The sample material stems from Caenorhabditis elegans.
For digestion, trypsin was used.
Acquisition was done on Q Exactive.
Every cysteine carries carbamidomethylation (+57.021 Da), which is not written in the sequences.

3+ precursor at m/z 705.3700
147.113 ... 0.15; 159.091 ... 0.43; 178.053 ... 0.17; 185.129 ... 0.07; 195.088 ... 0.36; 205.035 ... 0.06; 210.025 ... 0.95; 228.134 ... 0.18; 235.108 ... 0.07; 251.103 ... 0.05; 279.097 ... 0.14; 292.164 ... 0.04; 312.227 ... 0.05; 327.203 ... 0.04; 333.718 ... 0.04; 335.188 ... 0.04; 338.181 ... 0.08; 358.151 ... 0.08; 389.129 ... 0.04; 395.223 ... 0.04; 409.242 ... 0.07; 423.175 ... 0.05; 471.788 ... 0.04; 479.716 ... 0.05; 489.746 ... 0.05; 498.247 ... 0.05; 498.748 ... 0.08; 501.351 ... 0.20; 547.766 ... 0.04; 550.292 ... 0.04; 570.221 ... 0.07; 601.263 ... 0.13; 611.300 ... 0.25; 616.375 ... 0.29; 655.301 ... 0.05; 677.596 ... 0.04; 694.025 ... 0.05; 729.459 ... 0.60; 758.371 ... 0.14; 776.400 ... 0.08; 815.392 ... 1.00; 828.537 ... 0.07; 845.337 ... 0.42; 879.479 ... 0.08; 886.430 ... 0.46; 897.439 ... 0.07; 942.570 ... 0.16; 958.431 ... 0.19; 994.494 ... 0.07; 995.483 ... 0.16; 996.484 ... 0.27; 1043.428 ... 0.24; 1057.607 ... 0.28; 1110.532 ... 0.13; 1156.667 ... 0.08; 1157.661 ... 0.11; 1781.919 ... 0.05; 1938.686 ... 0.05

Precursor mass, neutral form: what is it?
The m/z less the proton mass (1.00728), all multiplied by 3, is 2113.088 Da.

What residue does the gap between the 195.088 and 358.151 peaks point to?
The two peaks differ by 163.063; this matches tyrosine (Y), residue mass 163.063.

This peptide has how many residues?
The peptide is 19 residues long.

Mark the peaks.
147.113 y1; 195.088 b2; 327.203 internal NVL; 358.151 b3; 423.175 b8(2+); 471.788 y8(2+); 479.716 b9(2+); 501.351 y4; 570.221 b5-H2O; 616.375 y5; 729.459 y6; 828.537 y7; 845.337 b8; 897.439 b17-H2O(2+); 942.570 y8; 958.431 b9; 1057.607 y9; 1156.667 y10; 1157.661 y10+i

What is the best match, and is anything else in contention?
#1 GHYTEGAELVDNVLDVVRK: 99%

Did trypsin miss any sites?
Yes; the enzyme missed 1, after R18.

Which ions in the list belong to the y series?
y1, y4, y5, y6, y7, y8, y9 and y10.

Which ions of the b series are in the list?
b2, b3, b8 and b9.

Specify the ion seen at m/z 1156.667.
m/z 1156.667 is identified as y10, representing the last 10 residues (VDNVLDVVRK), charge 1+.